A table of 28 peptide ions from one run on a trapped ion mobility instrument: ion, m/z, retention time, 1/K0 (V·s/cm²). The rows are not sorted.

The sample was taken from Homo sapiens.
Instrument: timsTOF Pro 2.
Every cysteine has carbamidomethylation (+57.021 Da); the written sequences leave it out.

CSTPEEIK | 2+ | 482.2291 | 8.9 min | 0.835
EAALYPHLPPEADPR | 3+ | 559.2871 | 30.5 min | 0.855
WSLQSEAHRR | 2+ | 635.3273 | 11.3 min | 0.947
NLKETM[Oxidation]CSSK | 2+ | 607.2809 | 5.4 min | 0.904
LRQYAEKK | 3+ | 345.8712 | 5.2 min | 0.673
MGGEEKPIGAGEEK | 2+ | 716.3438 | 8.5 min | 0.986
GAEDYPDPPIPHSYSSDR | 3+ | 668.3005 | 24.7 min | 0.879
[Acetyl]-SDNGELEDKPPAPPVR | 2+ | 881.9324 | 21.9 min | 1.052
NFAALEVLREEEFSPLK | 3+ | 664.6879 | 54.5 min | 0.878
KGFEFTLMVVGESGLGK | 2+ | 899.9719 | 54.3 min | 1.112
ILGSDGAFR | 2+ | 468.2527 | 20.5 min | 0.798
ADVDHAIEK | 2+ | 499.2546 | 8.0 min | 0.844
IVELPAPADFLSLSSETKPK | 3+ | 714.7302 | 56.5 min | 1.002
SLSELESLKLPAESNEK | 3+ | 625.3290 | 38.1 min | 0.809
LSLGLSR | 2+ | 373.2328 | 24.0 min | 0.754
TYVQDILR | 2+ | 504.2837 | 30.7 min | 0.865
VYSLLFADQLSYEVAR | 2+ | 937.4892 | 56.7 min | 1.142
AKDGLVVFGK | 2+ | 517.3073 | 22.8 min | 0.869
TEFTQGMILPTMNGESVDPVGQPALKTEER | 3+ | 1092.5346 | 50.4 min | 1.083
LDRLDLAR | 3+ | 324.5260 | 16.8 min | 0.701
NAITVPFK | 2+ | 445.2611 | 28.9 min | 0.773
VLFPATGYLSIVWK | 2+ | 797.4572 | 61.5 min | 1.050
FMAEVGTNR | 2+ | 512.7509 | 15.5 min | 0.824
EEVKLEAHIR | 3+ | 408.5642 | 13.8 min | 0.734
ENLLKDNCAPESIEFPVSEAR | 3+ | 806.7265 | 40.7 min | 0.922
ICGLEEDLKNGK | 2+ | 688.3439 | 17.4 min | 0.994
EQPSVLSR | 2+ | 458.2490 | 12.2 min | 0.807
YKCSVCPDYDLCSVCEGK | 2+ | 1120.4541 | 24.6 min | 1.212